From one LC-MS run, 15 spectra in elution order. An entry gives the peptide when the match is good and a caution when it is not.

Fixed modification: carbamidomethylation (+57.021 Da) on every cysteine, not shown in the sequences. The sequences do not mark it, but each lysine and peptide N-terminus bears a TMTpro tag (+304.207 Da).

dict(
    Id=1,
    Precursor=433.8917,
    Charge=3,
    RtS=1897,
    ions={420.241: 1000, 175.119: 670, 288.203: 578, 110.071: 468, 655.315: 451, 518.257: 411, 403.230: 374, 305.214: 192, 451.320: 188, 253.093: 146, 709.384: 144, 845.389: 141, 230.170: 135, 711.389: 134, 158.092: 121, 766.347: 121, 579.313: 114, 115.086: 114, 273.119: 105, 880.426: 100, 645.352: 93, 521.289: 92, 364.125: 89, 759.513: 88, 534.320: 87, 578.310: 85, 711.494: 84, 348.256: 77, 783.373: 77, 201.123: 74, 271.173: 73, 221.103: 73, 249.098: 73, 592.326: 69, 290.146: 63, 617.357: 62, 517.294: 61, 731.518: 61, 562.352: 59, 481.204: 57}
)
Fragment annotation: Imm-H at 110.071, y1-NH3 at 158.092, y1 at 175.119, internal-HD at 253.093, y2-NH3 at 273.119, y2 at 290.146, cleaved tag at 305.214, y3 at 403.230, b1 at 420.241, internal-HDLD at 481.204, b2 at 517.294, y4 at 518.257, a3 at 617.357, b3 at 645.352, y5 at 655.315, y6-NH3 at 766.347, y6 at 783.373, y7 at 880.426
Peptide call: DPQHDLDR (almost certain, 99%)

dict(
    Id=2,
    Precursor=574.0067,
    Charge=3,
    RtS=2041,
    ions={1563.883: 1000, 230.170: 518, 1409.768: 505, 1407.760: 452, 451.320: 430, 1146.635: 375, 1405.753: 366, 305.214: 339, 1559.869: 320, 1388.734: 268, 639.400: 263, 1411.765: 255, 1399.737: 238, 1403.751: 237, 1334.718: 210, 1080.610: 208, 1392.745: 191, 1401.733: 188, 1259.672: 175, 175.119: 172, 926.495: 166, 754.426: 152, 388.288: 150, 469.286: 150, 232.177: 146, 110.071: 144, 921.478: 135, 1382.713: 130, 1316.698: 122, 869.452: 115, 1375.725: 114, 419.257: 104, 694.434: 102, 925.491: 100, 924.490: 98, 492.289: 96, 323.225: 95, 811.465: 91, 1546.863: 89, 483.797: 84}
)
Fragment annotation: cleaved tag at 305.214, b1 at 419.257, y1 at 451.320, b3²⁺ at 483.797, y3 at 639.400, y4 at 754.426, y5 at 869.452
Peptide call: NKDDSTK (highly likely, 90%)

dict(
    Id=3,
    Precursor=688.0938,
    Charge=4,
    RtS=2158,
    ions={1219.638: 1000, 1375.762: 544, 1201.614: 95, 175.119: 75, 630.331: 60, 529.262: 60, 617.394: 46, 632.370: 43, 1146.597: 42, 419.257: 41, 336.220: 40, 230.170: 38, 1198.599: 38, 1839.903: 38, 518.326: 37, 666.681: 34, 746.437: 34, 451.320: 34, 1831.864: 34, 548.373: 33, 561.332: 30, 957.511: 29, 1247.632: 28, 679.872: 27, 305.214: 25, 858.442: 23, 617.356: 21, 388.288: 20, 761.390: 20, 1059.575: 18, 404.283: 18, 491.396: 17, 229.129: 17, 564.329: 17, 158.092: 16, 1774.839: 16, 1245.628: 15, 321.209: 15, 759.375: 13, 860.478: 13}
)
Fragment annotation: y1-NH3 at 158.092, y1 at 175.119, y2-NH3 at 229.129, cleaved tag at 305.214, b3 at 561.332, b4 at 632.370, y9 at 761.390, b9-H2O at 957.511, y21 at 1774.839, y22 at 1831.864
Peptide call: AANAASGAGGSSAAAGSRPGDGGSLGSGAR (about even, 60%)

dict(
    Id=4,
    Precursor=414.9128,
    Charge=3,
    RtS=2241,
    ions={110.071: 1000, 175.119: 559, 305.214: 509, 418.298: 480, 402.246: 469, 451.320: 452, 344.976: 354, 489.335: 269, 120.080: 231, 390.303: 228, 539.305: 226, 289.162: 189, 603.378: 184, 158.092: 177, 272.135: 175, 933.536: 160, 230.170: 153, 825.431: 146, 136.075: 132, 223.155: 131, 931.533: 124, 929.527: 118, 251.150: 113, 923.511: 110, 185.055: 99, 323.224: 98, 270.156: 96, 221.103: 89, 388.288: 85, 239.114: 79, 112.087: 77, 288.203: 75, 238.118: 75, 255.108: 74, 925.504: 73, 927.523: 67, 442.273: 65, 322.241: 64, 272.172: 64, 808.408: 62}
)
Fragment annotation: Imm-H at 110.071, Imm-R-NH3 at 112.087, y1-NH3 at 158.092, y1 at 175.119, internal-TH-H2O at 221.103, internal-HL-CO at 223.155, internal-TH at 239.114, internal-HL at 251.150, y4²⁺ at 270.156, y2-NH3 at 272.135, y2 at 289.162, cleaved tag at 305.214, a1 at 390.303, y3 at 402.246, b1 at 418.298, b2 at 489.335, y4 at 539.305, b3 at 603.378, y7-NH3 at 808.408, y7 at 825.431
Peptide call: IANTHLNR (almost certain, 99%)

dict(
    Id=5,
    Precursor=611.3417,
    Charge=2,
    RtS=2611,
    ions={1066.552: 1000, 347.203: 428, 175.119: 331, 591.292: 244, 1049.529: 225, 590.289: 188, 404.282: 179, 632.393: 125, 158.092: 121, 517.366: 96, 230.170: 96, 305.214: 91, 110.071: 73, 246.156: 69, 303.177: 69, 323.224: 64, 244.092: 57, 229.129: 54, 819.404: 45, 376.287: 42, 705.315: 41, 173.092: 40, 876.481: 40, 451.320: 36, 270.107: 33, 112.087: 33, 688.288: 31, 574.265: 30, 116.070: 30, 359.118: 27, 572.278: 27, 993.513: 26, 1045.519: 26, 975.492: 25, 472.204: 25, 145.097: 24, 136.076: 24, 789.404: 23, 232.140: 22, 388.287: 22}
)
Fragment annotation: Imm-R-NH3 at 112.087, internal-TA-CO at 145.097, y1-NH3 at 158.092, internal-TA at 173.092, y1 at 175.119, y2-NH3 at 229.129, internal-DQ at 244.092, y2 at 246.156, cleaved tag at 305.214, y3 at 347.203, internal-DQD at 359.118, a1 at 376.287, b1 at 404.282, internal-IDQD at 472.204, b2 at 517.366, y5-H2O at 572.278, y5 at 590.289, b3 at 632.393, y6-NH3 at 688.288, y6 at 705.315
Peptide call: VIDQDTAR (almost certain, 99%)

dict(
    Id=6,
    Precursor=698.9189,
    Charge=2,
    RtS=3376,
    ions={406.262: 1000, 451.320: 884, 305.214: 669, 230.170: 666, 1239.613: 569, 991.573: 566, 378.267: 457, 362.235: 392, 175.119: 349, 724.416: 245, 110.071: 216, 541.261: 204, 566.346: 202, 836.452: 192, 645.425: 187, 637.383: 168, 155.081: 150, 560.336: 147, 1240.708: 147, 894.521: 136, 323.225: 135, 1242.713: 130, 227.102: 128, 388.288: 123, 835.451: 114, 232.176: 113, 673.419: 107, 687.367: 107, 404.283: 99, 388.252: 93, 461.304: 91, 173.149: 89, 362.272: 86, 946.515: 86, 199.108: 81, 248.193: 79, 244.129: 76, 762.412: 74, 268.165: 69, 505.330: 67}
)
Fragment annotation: internal-PG at 155.081, internal-PGL at 268.165, cleaved tag at 305.214, a1 at 378.267, b1 at 406.262, y1 at 451.320, internal-PGLSAD at 541.261, b3 at 560.336, y2 at 566.346, y3 at 637.383, a4 at 645.425, b4 at 673.419, y4 at 724.416, y6 at 894.521, b7 at 946.515, y7 at 991.573
Peptide call: TPGLSADK (almost certain, 99%)

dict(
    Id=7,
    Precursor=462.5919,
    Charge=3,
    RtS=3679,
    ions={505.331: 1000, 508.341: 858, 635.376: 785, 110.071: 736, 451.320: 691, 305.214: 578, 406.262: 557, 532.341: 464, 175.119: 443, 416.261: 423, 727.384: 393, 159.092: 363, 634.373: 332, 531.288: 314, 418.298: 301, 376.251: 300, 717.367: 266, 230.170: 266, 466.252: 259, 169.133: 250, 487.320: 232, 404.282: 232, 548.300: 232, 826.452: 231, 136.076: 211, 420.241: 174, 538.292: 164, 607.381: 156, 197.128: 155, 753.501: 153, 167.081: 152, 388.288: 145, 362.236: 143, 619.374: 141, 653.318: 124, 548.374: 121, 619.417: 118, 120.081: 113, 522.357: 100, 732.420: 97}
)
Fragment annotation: Imm-H at 110.071, Imm-W at 159.092, y1 at 175.119, cleaved tag at 305.214, y4 at 416.261, b1 at 418.298, y5 at 531.288, b2 at 532.341, y6 at 717.367
Peptide call: INHWDGAIR (almost certain, 99%)

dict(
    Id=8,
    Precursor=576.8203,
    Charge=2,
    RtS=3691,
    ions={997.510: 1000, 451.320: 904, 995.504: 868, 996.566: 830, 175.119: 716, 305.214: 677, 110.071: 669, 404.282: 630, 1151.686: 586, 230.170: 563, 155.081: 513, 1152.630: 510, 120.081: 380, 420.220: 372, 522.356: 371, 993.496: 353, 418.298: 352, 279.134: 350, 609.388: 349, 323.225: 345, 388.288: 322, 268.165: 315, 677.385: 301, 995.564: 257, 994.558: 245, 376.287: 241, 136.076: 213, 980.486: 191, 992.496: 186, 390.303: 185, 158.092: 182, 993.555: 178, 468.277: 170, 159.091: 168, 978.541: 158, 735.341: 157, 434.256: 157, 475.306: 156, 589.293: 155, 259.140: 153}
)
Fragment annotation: y1-NH3 at 158.092, Imm-W at 159.091, y1 at 175.119, y2-NH3 at 259.140, cleaved tag at 305.214, a1 at 390.303, b1 at 418.298, y4 at 420.220, y6 at 735.341, precursor at 1152.630
Peptide call: IWEGSTR (highly likely, 90%)

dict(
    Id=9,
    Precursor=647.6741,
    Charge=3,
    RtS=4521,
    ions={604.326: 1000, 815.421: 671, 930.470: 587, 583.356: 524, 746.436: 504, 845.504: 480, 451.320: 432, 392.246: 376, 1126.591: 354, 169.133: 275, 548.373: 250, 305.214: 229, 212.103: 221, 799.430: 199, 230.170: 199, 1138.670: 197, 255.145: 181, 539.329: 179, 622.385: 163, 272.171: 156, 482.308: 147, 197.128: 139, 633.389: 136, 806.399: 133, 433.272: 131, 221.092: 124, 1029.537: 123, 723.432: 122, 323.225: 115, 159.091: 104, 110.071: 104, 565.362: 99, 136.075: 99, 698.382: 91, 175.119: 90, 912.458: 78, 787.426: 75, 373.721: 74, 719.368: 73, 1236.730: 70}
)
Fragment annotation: internal-PV-CO at 169.133, y1 at 175.119, internal-PV at 197.128, internal-PN at 212.103, y2-NH3 at 255.145, y2 at 272.171, cleaved tag at 305.214, b1 at 392.246, y4 at 482.308, y5 at 583.356, b3 at 604.326, y6 at 698.382, a5 at 787.426, y7 at 799.430, b5 at 815.421, y8 at 930.470, y9 at 1029.537, y10 at 1126.591
Peptide call: SPDPNPVMTDTPIPR (almost certain, 99%)

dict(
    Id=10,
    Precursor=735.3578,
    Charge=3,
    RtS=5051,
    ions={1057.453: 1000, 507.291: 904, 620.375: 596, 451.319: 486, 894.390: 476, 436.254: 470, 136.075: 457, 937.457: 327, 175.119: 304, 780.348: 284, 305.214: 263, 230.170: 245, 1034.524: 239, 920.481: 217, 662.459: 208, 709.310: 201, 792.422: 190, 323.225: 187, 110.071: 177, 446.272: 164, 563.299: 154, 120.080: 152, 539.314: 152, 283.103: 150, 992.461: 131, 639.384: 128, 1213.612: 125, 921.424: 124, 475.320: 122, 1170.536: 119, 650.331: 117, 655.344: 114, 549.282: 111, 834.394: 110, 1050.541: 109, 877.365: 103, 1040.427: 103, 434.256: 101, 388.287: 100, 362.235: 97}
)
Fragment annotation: Imm-Y at 136.075, y1 at 175.119, cleaved tag at 305.214, b1 at 436.254, b2 at 507.291, y4 at 549.282, b3 at 620.375, y5 at 709.310, y6 at 780.348, b5 at 792.422, y7-NH3 at 877.365, y7 at 894.390, b6 at 920.481, b7 at 1034.524, y8-NH3 at 1040.427, y8 at 1057.453, y9 at 1170.536
Peptide call: MALDGQNIYNACCTLR (almost certain, 99%)

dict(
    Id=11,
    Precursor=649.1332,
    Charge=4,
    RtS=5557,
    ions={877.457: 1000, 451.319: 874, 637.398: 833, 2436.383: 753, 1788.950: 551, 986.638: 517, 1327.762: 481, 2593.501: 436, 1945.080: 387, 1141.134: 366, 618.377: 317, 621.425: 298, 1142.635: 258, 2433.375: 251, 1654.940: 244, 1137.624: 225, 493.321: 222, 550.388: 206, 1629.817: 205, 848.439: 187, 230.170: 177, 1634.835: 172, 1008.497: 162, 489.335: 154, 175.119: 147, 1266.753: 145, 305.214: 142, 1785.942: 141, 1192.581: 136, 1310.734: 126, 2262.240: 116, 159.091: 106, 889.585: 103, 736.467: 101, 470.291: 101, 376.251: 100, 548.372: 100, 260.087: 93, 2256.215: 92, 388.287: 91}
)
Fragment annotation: Imm-W at 159.091, y1 at 175.119, cleaved tag at 305.214, b3²⁺ at 470.291, y6 at 848.439, b6 at 1266.753, y10-NH3 at 1310.734, y10 at 1327.762, y13 at 1654.940, precursor at 2593.501
Peptide call: SKDVVEPLLRPQWYVR (highly likely, 90%)
Likely interfering peptide: ALESGDMTTVWK, charge 3, m/z 649.36; its peaks: y1 at 451.319, b2 at 489.335, b3 at 618.377, y2 at 637.398, y3 at 736.467, b6 at 877.457, b7 at 1008.497

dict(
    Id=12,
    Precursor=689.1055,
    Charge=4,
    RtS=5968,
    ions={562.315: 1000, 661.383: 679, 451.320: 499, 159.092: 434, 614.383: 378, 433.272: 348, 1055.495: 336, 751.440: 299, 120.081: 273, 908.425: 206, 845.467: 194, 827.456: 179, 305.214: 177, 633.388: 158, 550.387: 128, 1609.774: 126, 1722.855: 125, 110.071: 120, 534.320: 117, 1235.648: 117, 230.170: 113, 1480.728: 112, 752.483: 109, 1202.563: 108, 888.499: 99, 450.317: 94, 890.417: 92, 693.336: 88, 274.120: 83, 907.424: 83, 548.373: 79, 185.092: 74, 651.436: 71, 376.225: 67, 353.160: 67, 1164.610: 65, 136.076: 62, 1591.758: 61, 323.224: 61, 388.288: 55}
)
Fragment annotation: Imm-H at 110.071, Imm-F at 120.081, Imm-Y at 136.076, Imm-W at 159.092, internal-PS at 185.092, internal-SW at 274.120, cleaved tag at 305.214, y3²⁺ at 376.225, b1 at 433.272, y1 at 451.320, a2 at 534.320, b2 at 562.315, y2 at 614.383, a3 at 633.388, b3 at 661.383, y3 at 751.440, b5-H2O at 827.456, b5 at 845.467, y4 at 888.499, y6 at 1164.610, y7 at 1235.648, y9 at 1480.728, y10-H2O at 1591.758, y10 at 1609.774, y11 at 1722.855
Peptide call: QEVPSWLENMAFEHHYK (almost certain, 99%)

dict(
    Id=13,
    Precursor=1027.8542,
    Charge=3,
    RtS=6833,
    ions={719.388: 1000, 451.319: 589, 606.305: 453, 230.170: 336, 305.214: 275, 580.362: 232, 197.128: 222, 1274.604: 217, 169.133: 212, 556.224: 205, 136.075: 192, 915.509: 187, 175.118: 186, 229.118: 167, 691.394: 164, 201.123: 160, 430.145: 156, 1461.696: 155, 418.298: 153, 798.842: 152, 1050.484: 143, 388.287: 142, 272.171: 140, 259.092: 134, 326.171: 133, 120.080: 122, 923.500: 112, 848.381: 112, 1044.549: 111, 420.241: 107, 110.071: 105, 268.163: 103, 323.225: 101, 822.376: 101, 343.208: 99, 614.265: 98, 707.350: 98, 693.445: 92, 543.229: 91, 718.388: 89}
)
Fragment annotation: internal-PV-CO at 169.133, internal-PV at 197.128, internal-LS at 201.123, internal-VE at 229.118, cleaved tag at 305.214, internal-PVE at 326.171, b1 at 420.241, y1 at 451.319, internal-PVEDD at 556.224, y2 at 580.362, b3 at 606.305, a4 at 691.394, y3 at 693.445, b4 at 719.388, b6 at 915.509, y5 at 923.500, b7 at 1044.549, b9 at 1274.604
Peptide call: DGELPVEDDIDLSDVELDDLEK (highly likely, 90%)

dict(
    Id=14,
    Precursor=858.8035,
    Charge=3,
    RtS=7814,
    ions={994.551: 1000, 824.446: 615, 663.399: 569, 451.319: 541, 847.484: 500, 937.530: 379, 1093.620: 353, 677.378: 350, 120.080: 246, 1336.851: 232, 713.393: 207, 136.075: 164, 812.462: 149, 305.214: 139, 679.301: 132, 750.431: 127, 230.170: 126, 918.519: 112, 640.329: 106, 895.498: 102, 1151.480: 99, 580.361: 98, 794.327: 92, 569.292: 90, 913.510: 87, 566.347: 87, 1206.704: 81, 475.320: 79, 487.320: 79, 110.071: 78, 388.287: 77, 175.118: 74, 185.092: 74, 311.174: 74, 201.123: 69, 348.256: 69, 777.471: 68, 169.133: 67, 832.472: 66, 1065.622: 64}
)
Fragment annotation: Imm-F at 120.080, internal-PS at 185.092, internal-LS at 201.123, cleaved tag at 305.214, y1 at 451.319, b2 at 475.320, y2 at 566.347, y3 at 663.399, b4 at 677.378, y4 at 750.431, b5 at 824.446, y5 at 847.484, y6 at 918.519, b6 at 937.530, b7 at 994.551, a8 at 1065.622, b8 at 1093.620, b9 at 1206.704
Peptide call: GLSDFLGVISDTFAPSPDK (almost certain, 99%)

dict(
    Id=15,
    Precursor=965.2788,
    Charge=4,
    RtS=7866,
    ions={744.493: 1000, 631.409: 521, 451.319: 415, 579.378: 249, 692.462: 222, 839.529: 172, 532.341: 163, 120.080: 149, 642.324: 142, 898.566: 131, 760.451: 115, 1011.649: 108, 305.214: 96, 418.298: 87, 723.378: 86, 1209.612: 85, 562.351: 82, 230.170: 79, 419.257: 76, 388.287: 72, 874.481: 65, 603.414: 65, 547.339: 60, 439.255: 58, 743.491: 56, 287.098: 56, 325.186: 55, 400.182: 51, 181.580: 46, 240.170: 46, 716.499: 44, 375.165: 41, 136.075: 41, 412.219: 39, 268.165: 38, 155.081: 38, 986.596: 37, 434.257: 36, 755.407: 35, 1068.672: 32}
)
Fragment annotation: Imm-F at 120.080, internal-PG at 155.081, internal-LPG at 268.165, internal-DGN at 287.098, cleaved tag at 305.214, internal-PGIG at 325.186, internal-IDGN at 400.182, internal-PGIGS at 412.219, b1 at 419.257, y1 at 451.319, b2 at 532.341, y2-NH3 at 562.351, y2 at 579.378, a3 at 603.414, b3 at 631.409, y3 at 692.462, a4 at 716.499, b4 at 744.493, y4 at 839.529, b6 at 898.566, y5 at 986.596, b7 at 1011.649, b8 at 1068.672
Peptide call: NLVLPGIGSFTIIDGNLVSGEDAGNNFFLQK (highly likely, 90%)

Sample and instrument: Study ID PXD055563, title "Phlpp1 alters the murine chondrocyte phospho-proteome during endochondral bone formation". The sample was sourced from Mus musculus. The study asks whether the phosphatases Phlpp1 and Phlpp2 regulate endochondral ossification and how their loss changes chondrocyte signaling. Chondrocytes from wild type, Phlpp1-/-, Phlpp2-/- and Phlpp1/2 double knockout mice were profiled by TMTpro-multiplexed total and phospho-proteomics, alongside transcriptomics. Sample conditions: material: chondrocytes; extract: total protein (unenriched); fraction: 06. The proteins were cleaved with trypsin. Instrument: Orbitrap Fusion Lumos.